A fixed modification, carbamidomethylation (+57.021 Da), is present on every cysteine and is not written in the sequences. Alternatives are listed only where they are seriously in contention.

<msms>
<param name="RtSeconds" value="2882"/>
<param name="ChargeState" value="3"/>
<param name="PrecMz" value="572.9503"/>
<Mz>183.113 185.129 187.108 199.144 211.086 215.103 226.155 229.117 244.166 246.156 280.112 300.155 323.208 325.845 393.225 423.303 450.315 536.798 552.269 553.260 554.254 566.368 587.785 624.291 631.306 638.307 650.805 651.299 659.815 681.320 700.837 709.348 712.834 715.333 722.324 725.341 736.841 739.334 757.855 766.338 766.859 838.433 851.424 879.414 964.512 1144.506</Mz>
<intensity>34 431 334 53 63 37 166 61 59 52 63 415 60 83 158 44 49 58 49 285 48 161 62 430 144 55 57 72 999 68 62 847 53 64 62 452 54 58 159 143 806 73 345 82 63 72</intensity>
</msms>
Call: no peptide assigned
Neutral mass: 1715.829 Da

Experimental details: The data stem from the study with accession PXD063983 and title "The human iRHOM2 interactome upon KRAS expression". The sample was taken from Homo sapiens. Recorded for this sample: material: cells (anti-HA immunoprecipitate); genotype: HA-iRhom2 wild type; treatment: KRAS G12V expression; medium: DMEM high glucose with 10% FBS; extract: anti-HA pull-down, on-bead tryptic digest. Cleaved with trypsin. Mass spectrometer Q Exactive, fragmentation HCD.